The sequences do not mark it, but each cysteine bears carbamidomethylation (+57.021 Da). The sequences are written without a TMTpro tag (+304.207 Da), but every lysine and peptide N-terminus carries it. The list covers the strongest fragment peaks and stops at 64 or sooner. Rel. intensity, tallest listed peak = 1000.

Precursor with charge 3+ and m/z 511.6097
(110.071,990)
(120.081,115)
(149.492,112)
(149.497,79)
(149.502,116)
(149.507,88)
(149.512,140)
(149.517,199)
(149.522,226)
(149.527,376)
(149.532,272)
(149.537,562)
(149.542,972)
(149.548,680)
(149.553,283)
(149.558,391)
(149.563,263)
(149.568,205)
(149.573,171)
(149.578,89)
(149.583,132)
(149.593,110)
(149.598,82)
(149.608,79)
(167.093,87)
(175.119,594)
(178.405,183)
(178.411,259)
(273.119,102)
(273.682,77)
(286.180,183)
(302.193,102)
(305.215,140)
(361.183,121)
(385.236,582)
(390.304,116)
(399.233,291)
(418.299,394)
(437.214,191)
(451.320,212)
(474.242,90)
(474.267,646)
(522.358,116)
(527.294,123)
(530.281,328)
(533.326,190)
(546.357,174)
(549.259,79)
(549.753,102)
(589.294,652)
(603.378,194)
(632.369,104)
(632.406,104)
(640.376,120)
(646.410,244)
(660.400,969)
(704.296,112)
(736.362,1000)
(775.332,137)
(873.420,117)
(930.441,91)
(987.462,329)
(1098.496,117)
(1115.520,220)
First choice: LQGGHFDLADR
Reliability: 99%
Formula: C61[13C]7H106N18[15N]2O20
Theoretical neutral mass: 1531.8068 Da
Mass error: +0.3 ppm
Bond coverage: 9 of 10
From protein: WD repeat and FYVE domain-containing protein 3 (WDFY3, Q8IZQ1)
Position in protein: 2813-2823
Organism: Homo sapiens
Measured neutral mass: 1531.807 Da
Order not fixed by the main ion series: A9-D10
Assignments: 110.07 = immonium H, 120.08 = immonium F, 175.12 = y1, 273.12 = y2-NH3, 305.22 = whole tag, 361.18 = y3, 390.30 = a1, 399.23 = b5++, 418.30 = b1, 437.21 = y7++, 474.27 = y4, 530.28 = b7++, 546.36 = b2, 549.26 = y10-H2O++, 549.75 = y10-NH3++, 589.29 = y5, 603.38 = b3, 632.41 = a4, 660.40 = b4, 736.36 = y6, 873.42 = y7, 930.44 = y8, 987.46 = y9, 1098.50 = y10-NH3, 1115.52 = y10

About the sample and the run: Species of origin: Homo sapiens. The protein sample was treated with trypsin for digestion. The mass spectrometer used was Orbitrap Fusion Lumos, with HCD as the fragmentation method.